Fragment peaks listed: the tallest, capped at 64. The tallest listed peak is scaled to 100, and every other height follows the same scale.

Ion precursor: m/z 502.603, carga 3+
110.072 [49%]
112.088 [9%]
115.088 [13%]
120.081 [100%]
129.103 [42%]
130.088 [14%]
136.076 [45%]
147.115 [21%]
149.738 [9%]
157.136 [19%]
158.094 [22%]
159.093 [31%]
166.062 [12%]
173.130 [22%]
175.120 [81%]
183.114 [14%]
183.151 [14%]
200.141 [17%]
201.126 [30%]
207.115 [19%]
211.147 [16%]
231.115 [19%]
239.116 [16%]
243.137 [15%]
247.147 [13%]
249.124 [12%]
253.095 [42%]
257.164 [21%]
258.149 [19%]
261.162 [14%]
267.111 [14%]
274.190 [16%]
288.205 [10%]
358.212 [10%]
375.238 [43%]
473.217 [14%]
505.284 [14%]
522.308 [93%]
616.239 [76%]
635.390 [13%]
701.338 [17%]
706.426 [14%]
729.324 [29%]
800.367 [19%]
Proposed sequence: SFEHDLAAIFTVR
Match probability: 99%
Chemical formula: C69H104N18O20 | Theoretical neutral mass: 1504.7674 Da | Intensity explained: 70% | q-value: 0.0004 | Precursor neutral mass: 1504.787 Da
Fragment annotation:
* 175.120 = y1
* 274.190 = y2
* 375.238 = y3
* 522.308 = y4
* 635.390 = y5
* 706.426 = y6
* 616.239 = b5
* 729.324 = b6
* 800.367 = b7
* 158.094 = y1-NH3
* 257.164 = y2-NH3
* 358.212 = y3-NH3
* 505.284 = y4-NH3
* 207.115 = a2
* 173.130 = internal TV-CO
* 183.114 = internal TV-H2O
* 201.126 = internal TV
* 231.115 = internal FT-H2O
* 239.116 = internal EH-CO
* 249.124 = internal FT
* 253.095 = internal HD
* 261.162 = internal IF
* 267.111 = internal EH
* 110.072 = H immonium
* 112.088 = R-NH3 immonium
* 120.081 = F immonium

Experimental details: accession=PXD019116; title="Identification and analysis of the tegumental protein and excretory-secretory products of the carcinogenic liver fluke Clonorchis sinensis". The study's record names Rattus norvegicus and Clonorchis sinensis. Sample conditions: time: adult stage. Digestion protease: trypsin. These spectra were measured on LTQ Orbitrap Elite.